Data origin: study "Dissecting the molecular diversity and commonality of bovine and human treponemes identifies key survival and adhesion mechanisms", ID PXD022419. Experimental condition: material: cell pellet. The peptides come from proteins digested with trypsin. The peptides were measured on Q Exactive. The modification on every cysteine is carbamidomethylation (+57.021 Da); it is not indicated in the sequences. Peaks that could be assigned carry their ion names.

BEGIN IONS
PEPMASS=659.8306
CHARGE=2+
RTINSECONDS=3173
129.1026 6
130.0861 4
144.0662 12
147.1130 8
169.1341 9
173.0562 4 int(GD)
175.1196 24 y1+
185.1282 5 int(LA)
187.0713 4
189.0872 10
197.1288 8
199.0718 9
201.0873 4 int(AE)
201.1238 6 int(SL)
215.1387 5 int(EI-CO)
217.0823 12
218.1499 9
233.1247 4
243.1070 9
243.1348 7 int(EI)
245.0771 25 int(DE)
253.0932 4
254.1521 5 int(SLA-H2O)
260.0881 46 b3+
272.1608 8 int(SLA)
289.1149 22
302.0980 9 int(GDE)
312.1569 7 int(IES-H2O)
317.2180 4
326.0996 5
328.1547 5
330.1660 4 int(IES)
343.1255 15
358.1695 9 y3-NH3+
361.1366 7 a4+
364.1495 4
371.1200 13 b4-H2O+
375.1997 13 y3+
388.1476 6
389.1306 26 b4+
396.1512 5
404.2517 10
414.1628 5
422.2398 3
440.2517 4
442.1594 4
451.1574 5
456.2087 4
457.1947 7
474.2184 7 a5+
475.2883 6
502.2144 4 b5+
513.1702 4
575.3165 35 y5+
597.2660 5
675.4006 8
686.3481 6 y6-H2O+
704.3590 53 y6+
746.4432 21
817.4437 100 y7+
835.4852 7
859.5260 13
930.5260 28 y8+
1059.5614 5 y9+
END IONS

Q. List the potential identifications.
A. SGDEIIESLAER 0.99
Probable co-eluting peptide: DTNGAIASLASVAK (2+), giving 147.1130 -> y1+; 217.0823 -> b2+; 218.1499 -> y2+; 317.2180 -> y3+; 388.1476 -> b4+; 404.2517 -> y4+; 475.2883 -> y5+; 675.4006 -> y7+; 746.4432 -> y8+; 859.5260 -> y9+